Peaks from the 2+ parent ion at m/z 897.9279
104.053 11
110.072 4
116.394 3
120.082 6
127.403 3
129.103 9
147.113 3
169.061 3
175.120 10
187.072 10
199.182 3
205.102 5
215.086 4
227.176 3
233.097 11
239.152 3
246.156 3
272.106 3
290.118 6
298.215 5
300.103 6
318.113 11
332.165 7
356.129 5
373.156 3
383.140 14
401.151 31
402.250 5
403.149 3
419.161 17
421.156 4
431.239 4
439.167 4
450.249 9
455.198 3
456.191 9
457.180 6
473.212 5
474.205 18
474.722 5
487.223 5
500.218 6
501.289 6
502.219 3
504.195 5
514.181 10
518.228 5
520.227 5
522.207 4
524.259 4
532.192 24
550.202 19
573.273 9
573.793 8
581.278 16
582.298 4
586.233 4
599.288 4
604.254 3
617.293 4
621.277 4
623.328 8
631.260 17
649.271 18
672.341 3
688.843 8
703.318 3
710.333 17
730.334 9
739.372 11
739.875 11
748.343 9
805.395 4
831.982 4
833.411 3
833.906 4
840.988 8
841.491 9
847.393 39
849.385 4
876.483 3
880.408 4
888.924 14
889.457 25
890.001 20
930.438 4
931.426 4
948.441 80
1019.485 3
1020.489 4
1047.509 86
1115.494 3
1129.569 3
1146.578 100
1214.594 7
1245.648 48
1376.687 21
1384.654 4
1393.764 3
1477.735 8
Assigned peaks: y1 +R at 175.120, y2 +A at 246.156, y4 +GF at 450.249, y6 +EM at 710.333, y8++ +TH at 474.722, y9 +V at 1047.509, y9++ at 524.259, y10 +V at 1146.578, y10++ at 573.793, y11 +V at 1245.648, y11++ at 623.328, y12 +M at 1376.687, y12++ at 688.843, y13 +T at 1477.735, y13++ at 739.372, b2 +EG at 187.072, b3 +M at 318.113, b4 +T at 419.161, b5 +M at 550.202, b6 +V at 649.271, b7 +V at 748.343, b2-H2O at 169.061, b3-H2O at 300.103, b4-H2O at 401.151, b5-H2O at 532.192, b6-H2O at 631.260, b7-H2O at 730.334, b9-H2O at 930.438, a3 at 290.118, a5 at 522.207, a6 at 621.277, precursor-H2O++ at 888.924, int MT-CO at 205.102, int MT-H2O at 215.086, int MT at 233.097, int VVV at 298.215, int TMV at 332.165, int GMTM at 421.156, immonium M at 104.053, immonium H at 110.072, immonium F at 120.082, y13++ iso1 at 739.875
Leading candidate: EGMTMVVVTHEMGFAR
Chance of being right: 0.99
Modifications: none; Chemical formula: C76H123N21O23S3; Calculated monoisotopic mass: 1793.8263 Da; Mass error: +8.3 ppm; Backbone bonds with an ion: 11 of 15

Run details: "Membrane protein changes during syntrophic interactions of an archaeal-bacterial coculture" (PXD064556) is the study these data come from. Species listed for the study: Nitratidesulfovibrio vulgaris str. Hildenborough and Methanococcus maripaludis S2. Conditions of this sample: material: whole cells; medium: CCMA medium, anaerobic, 37 °C; time: stationary phase. Digestion enzyme: trypsin. Setup: Orbitrap Exploris 480, HCD.